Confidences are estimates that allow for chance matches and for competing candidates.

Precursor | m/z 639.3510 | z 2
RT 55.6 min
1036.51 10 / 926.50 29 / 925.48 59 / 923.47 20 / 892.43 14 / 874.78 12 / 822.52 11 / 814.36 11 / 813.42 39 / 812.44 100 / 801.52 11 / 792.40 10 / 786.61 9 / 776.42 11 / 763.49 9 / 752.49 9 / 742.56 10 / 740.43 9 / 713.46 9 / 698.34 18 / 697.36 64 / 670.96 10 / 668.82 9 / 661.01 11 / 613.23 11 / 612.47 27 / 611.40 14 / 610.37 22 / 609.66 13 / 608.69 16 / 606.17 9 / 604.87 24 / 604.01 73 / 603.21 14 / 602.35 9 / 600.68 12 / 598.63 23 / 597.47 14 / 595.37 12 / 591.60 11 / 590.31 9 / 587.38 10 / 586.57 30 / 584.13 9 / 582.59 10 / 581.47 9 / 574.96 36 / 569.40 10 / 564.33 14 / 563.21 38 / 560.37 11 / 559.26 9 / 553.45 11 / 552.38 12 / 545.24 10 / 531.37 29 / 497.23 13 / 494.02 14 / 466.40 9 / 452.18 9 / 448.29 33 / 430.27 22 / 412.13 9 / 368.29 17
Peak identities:
  368.29 y4
  448.29 b4-H2O
  466.40 b4
  497.23 y5
  531.37 y10++
  563.21 b5-H2O
  574.96 y11++
  610.37 y6
  697.36 y7
  698.34 y7 13C
  812.44 y8
  813.42 y8 13C
  892.43 b8-H2O
  925.48 y9
  926.50 y9 13C
Proposed peptide: ESK(+8)LDSLEAAAK(+8)
ID confidence: near certain
Lower-ranked matches: none
Modified residues: a heavy SILAC label on K3 and a heavy SILAC label on K12; Mass error: +2.3 ppm; Taxon: Homo sapiens; Order not fixed by the main ion series: A9-K12

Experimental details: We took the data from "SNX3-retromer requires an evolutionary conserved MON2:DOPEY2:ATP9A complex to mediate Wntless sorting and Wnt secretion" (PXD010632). Biological source: Homo sapiens. Digestion enzyme: trypsin. The instrument was LTQ Orbitrap Velos, and the fragmentation method was CID. Fragment m/z values are accurate only to about 0.5.